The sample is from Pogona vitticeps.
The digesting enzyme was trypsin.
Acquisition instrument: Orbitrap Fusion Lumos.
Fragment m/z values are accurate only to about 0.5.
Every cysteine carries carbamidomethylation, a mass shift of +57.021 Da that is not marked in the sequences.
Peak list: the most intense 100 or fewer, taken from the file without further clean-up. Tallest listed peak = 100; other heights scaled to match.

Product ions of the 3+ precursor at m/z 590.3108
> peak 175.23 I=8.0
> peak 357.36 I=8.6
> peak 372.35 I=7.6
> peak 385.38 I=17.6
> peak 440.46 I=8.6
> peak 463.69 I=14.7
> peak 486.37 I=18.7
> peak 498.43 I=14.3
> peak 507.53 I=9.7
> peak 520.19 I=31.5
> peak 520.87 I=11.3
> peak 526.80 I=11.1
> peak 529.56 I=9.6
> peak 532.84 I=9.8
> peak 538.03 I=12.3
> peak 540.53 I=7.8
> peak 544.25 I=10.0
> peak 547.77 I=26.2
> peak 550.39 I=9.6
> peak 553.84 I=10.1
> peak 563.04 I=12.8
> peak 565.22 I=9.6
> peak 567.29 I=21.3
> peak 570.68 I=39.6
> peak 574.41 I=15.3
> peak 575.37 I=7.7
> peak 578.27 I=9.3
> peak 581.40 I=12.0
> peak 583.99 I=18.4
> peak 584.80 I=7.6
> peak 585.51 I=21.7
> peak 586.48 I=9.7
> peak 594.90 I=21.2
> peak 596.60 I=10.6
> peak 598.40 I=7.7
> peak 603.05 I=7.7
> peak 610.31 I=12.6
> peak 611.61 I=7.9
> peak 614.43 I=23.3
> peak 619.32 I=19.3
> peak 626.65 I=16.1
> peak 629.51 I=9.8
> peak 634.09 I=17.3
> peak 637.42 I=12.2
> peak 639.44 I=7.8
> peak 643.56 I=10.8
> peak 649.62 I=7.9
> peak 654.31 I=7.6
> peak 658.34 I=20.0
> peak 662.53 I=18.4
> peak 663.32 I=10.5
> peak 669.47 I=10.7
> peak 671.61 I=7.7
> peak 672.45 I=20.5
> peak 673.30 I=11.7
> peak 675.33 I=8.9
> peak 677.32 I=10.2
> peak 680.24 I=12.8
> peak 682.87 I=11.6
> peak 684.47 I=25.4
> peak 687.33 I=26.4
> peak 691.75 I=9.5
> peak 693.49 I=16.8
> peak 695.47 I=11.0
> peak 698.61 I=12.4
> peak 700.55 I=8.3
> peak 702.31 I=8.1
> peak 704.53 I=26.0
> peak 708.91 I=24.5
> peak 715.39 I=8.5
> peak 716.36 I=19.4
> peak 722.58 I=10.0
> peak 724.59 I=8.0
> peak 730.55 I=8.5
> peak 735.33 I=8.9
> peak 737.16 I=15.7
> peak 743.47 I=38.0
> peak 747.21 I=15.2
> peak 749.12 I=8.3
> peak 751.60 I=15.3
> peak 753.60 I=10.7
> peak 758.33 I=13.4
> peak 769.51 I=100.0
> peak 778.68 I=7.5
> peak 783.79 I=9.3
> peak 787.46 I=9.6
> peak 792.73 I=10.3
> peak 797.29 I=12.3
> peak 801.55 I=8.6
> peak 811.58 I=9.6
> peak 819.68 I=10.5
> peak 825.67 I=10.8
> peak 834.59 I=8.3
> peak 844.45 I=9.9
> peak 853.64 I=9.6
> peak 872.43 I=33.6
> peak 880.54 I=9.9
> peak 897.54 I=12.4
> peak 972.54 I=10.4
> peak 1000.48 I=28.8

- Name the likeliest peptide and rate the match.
  RSLEQEEQPSSPLIR, 0.99

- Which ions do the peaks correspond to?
  175.23 y1, 357.36 b3, 372.35 b6++, 385.38 y7++, 486.37 b4, 498.43 y4, 540.53 b9-H2O++, 585.51 y5, 586.48 y5 M+1, 614.43 b5, 672.45 y6, 673.30 y6 M+1, 743.47 b6, 769.51 y7, 872.43 b7, 897.54 y8, 1000.48 b8

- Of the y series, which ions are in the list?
  y1, y4, y5, y6, y7 and y8.

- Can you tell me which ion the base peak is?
  The ion at m/z 769.51 is y7, corresponding to the last 7 residues (PSSPLIR), charge 1+.